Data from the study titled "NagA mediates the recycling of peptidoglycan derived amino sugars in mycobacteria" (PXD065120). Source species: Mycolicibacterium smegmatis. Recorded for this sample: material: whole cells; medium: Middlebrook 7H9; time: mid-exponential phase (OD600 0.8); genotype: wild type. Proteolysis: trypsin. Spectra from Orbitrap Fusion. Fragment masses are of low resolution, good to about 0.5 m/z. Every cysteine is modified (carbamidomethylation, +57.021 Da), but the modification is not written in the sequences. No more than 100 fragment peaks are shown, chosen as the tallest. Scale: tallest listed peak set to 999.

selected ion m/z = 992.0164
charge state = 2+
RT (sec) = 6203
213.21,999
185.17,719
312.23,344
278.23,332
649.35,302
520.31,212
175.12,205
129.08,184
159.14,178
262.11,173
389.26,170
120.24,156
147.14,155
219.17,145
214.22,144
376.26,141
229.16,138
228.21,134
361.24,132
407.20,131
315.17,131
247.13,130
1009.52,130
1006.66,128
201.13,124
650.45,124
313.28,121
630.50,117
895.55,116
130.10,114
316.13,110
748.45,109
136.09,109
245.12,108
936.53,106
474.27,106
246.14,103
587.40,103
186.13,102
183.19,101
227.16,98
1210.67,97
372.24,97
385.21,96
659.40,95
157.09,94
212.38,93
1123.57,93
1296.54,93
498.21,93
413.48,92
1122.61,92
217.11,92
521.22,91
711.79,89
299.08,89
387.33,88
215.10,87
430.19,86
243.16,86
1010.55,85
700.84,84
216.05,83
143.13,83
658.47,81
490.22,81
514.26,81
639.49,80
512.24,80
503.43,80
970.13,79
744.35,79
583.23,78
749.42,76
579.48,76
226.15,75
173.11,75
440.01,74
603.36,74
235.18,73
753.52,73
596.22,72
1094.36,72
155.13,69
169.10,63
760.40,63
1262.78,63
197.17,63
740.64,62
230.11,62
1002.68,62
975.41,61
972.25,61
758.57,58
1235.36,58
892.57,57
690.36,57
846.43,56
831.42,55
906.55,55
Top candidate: VIVFNNSSLNFVELEMK 0.99
Molecular formula: C90H143N21O27S
Backbone bonds with an ion: 12 of 16
Organism: Mycolicibacterium smegmatis
Observed mass: 1982.018 Da
Annotation:
* 213.21 = b2
* 185.17 = a2
* 312.23 = b3
* 278.23 = y2
* 649.35 = y5
* 520.31 = y4
* 129.08 = y1-18
* 120.24 = Imm-F
* 147.14 = y1
* 407.20 = y3
* 1009.52 = y8
* 650.45 = y5 13C
* 895.55 = y7
* 748.45 = y6
* 659.40 = a6
* 1296.54 = y11
* 1122.61 = y9
* 521.22 = y4 13C
* 1010.55 = y8 13C